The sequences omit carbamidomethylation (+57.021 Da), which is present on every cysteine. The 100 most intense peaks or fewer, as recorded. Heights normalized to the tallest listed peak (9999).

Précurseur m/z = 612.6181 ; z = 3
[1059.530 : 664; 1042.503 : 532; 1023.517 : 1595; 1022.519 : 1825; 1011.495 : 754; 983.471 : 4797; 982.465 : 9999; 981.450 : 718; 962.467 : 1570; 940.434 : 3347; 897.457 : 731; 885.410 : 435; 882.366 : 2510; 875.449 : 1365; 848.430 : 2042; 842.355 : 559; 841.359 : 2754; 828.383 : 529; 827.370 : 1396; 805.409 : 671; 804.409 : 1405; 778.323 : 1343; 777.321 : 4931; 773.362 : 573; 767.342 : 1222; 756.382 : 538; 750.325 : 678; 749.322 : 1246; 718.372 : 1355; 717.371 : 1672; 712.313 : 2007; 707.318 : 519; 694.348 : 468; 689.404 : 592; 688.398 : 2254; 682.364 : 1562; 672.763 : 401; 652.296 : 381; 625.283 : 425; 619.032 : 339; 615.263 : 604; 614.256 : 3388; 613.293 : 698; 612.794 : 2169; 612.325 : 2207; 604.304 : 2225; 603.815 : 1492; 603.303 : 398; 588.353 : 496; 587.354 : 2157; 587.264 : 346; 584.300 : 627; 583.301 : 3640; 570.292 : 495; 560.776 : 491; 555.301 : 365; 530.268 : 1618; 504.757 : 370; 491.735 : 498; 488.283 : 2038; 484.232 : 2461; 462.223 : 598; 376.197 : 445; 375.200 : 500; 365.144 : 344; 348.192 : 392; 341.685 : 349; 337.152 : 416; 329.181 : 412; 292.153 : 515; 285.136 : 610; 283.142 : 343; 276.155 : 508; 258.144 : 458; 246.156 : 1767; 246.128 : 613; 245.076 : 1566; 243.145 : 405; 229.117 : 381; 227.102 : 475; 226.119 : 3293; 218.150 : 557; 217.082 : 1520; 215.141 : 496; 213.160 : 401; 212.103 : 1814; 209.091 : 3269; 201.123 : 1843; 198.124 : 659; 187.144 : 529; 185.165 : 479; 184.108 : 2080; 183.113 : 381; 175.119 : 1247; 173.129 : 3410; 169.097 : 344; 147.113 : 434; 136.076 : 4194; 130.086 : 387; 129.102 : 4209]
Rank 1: HFEEAYPNCTVLEAR, 99%
Elemental formula: C80H118N22O26S
Mass error: +0.9 ppm
Cleavages seen: 11 of 14
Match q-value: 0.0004
Source protein: Mechanosensitive cation channel TMEM63B (Tmem63b, Q3TWI9)
Residues: 259-273
Taxon: Mus musculus
Observed mass: 1834.832 Da
Order not shown by the fragments: H1-F2, E3-A5
Peaks accounted for:
- b6, 777.321
- Y immonium, 136.076
- b5, 614.256
- y6, 688.398
- y5, 587.354
- y7, 848.430
- y4, 488.283
- y2, 246.156
- y9++, 530.268
- y8, 962.467
- b6 isotope, 778.323
- y1, 175.119
- a6, 749.322
- a6 isotope, 750.325
- y9, 1059.530
- b2, 285.136
- b5 isotope, 615.263
- y6 isotope, 689.404
- y9-NH3, 1042.503
- y3, 375.200
- y5 isotope, 588.353

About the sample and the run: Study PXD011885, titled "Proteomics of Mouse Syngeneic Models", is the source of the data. Source species: Mus musculus. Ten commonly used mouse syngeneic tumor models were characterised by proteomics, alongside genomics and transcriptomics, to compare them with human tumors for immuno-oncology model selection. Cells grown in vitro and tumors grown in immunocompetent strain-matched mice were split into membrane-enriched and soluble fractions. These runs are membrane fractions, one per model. Sample conditions: strain: EMT6; tumor type: breast cancer; extract: membrane-enriched fraction. Proteins were subjected to digestion with trypsin. Instrument: Q Exactive, HCD.